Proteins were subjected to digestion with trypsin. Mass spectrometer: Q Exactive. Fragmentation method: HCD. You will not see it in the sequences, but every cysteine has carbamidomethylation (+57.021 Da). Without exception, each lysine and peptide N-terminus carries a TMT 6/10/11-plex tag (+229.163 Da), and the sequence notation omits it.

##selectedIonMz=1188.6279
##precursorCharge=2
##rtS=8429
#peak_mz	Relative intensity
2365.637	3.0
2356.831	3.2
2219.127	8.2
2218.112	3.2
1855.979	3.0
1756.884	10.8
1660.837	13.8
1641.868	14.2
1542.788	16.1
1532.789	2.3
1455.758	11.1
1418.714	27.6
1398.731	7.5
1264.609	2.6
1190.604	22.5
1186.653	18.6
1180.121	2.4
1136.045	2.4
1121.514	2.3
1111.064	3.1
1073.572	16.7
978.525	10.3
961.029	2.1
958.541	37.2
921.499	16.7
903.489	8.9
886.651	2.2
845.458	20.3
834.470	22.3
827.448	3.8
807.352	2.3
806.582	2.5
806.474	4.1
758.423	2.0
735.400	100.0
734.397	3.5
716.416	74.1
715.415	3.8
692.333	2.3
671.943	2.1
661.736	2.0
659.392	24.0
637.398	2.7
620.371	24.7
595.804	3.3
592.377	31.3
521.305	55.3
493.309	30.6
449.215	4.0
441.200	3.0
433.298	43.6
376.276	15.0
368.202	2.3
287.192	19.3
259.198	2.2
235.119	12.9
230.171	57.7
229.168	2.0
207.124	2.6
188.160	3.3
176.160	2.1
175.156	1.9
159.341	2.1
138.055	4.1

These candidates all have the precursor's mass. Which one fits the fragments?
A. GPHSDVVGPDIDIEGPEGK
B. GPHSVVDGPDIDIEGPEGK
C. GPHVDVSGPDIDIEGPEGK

C; GPHVDVSGPDIDIEGPEGK. The b and y ions that match come to 20 for A, 20 for B and 24 for C.

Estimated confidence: very strong, 99%
Peaks accounted for: 207.124 int(PH-CO), 230.171 tag ion, 235.119 int(PH), 259.198 a1, 287.192 b1, 376.276 y1, 433.298 y2, 441.200 int(PDID), 449.215 int(PHVD), 493.309 a3, 521.305 b3, 592.377 a4, 595.804 b10++, 620.371 b4, 659.392 y4, 716.416 y5, 735.400 b5, 806.474 a6, 827.448 y6-H2O, 834.470 b6, 845.458 y6, 903.489 b7-H2O, 921.499 b7, 958.541 y7, 978.525 b8, 1073.572 y8, 1180.121 parent-NH3++, 1186.653 y9, 1190.604 b10, 1398.731 y11, 1418.714 b12, 1455.758 y12, 1542.788 y13, 1641.868 y14, 1660.837 b14, 1756.884 y15